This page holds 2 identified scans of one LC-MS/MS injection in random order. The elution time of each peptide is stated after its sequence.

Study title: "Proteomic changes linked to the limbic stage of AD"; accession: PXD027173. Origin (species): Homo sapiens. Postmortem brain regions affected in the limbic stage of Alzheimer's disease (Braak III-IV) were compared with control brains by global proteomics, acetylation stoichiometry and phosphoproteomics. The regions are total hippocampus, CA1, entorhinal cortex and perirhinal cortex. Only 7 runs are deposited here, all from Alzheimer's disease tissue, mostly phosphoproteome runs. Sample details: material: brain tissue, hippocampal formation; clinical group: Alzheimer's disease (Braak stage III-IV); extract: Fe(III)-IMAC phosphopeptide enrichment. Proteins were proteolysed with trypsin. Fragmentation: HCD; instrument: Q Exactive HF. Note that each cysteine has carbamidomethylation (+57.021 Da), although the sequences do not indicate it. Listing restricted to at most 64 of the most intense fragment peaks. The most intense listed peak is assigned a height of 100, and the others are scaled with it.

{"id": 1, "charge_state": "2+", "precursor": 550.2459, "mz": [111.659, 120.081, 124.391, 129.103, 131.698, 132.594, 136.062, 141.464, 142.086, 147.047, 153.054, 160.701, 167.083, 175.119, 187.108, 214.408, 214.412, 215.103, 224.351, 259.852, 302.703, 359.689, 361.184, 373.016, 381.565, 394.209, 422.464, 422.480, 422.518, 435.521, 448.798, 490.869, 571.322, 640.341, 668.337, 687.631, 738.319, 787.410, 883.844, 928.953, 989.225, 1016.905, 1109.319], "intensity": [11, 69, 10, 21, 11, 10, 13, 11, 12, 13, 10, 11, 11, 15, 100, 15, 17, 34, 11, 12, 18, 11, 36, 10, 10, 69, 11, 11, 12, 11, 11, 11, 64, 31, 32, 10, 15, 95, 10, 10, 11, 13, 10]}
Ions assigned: Imm-F (120.081); y1 (175.119); a2 (187.108); b2 (215.103); y3 (361.184); y7-98^2 (394.209); y5 (571.322); y6-98 (640.341); y6 (738.319); y7-98 (787.410)
Peptide candidates:
1) DVFS[Phospho]PIGER, probability 0.99
Recorded at 95.7 min

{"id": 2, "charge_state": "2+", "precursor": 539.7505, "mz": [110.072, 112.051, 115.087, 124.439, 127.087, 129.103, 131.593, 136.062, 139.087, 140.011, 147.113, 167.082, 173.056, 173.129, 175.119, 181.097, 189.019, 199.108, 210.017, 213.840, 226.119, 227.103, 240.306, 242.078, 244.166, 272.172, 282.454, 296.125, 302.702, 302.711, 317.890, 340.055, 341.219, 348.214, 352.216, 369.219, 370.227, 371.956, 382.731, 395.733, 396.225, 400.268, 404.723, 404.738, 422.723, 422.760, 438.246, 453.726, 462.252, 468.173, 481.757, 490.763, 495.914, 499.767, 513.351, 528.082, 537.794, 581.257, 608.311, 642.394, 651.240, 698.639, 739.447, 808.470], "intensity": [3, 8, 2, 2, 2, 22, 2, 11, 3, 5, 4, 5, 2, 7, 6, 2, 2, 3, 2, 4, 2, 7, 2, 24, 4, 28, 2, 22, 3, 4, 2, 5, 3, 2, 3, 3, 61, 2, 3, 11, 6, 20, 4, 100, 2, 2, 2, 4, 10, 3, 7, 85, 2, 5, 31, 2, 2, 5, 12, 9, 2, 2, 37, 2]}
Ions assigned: b2 (173.056); y1 (175.119); int(PE-28) (199.108); int(PE) (227.103); b3-98 (242.078); y2 (272.172); b3 (340.055); y6^2 (370.227); y3 (400.268); y7-98^2 (404.738); y7^2 (453.726); y8-98^2 (462.252); b5-98 (468.173); p-98^2 (490.763); y4 (513.351); b6-98 (581.257); y5 (642.394); y6 (739.447); y7-98 (808.470)
Peptide candidates:
1) GDS[Phospho]PELKPR, probability 0.99
Recorded at 25.1 min